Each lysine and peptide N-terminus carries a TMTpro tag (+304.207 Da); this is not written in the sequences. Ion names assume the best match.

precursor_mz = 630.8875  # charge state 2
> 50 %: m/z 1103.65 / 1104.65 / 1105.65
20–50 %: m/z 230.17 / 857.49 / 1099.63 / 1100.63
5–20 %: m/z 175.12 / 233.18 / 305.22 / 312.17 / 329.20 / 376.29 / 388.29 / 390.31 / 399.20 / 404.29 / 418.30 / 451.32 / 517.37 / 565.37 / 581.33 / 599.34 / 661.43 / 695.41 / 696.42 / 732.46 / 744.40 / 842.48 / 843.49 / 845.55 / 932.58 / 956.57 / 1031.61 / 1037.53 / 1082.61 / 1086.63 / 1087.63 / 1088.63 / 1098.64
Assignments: 175.12 y1 +R, 329.20 y3 +PG, 744.40 y8, 857.49 y9 +L, 404.29 b1 +V, 517.37 b2 +L, 661.43 b4 +SG, 732.46 b5 +A, 845.55 b6 +L, 932.58 b7 +S, 312.17 y3-NH3, 399.20 y4-NH3, 376.29 a1, 305.22 cleaved tag
Leading candidate: VLSGALSPGR
Confidence: confident
Mods: only the fixed ones
Explained intensity: 26%
Bond coverage: 7 of 9
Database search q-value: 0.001
From protein: Methylmalonic aciduria type A homolog, mitochondrial (Mmaa, Q8C7H1)
Organism: Mus musculus
Residues whose order the peaks leave open: S3-G4, P8-G9

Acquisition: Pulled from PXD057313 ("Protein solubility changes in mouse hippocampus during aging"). The specimen is from Mus musculus. The study examines how protein solubility changes in the mouse hippocampus during aging, profiling soluble and insoluble protein fractions. Samples from different ages and fractions were labelled with 18-plex TMT, pooled, and fractionated by basic pH reverse phase chromatography, so each run holds all conditions. The sample: run type: fraction series; material: hippocampus; fraction: 13. Cleavage enzyme: trypsin. The mass spectrometer used was Orbitrap Exploris 480, with HCD as the fragmentation method.